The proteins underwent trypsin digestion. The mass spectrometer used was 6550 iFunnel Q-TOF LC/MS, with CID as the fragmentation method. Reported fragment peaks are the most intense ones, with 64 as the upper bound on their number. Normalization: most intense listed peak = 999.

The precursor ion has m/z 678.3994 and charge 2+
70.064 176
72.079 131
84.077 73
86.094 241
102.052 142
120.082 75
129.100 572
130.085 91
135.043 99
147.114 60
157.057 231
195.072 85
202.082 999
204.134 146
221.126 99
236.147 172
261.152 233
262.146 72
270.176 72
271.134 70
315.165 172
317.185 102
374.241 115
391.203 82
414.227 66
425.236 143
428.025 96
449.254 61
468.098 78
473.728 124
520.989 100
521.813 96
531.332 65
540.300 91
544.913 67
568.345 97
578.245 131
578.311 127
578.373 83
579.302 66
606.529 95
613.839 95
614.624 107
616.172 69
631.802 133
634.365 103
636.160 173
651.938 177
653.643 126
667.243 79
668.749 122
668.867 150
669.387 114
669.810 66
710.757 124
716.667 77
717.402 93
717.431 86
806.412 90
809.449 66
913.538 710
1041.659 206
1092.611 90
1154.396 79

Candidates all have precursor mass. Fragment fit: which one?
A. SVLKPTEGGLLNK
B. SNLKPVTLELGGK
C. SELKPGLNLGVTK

Answer: B, SNLKPVTLELGGK. Count the b and y ions that match: 3 for A, 8 for B and 1 for C.

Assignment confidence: 99%
Peak identities: imm P 70.064, imm V 72.079, imm L/I 86.094, y1-NH3 130.085, y1 147.114, b2 202.082, y2 204.134, y3 261.152, b3 315.165, y4 374.241, internal PVTLE 540.300, p-H2O 2+ 669.387, y7 717.402, y9 913.538